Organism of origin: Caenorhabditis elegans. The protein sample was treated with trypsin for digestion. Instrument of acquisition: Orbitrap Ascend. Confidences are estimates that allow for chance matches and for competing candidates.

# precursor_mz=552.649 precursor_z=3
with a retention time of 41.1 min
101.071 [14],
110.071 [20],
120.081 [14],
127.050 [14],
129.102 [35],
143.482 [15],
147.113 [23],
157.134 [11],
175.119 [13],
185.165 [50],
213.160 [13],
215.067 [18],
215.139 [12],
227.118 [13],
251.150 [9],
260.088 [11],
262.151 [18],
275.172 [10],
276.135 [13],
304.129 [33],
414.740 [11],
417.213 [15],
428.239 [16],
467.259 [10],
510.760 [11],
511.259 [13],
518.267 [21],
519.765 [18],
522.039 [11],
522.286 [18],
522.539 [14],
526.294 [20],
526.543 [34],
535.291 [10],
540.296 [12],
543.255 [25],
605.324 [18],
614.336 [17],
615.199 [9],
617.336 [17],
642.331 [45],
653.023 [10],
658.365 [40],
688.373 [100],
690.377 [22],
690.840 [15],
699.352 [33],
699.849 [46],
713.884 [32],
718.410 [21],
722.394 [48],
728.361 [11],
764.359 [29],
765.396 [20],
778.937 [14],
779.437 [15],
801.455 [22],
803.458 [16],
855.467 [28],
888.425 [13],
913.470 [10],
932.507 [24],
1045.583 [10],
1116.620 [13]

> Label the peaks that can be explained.
y1+	147.11
y7+	690.38
y8+	803.46
y9+	932.51
y10+	1045.58
y11+	1116.62
y13++	658.37
y14++	722.39
y15++	778.94
b2+	213.16
y1-H2O+	129.10
y12-NH3++	614.34
y14-NH3++	713.88
a2+	185.17
imm. Q	101.07
y15++ isotope	779.44

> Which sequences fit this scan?
VLQAQALELTDAGKAK (98%)

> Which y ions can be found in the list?
y1, y7, y8, y9, y10, y11, y13, y14 and y15.

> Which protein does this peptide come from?
Mitotic chromosome and X-chromosome-associated protein mix-1 (mix-1, Q09591), residues 1199 to 1214.

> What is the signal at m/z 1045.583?
The annotation at m/z 1045.583 is y10+, which stands for the last 10 residues (LELTDAGKAK), charge 1+.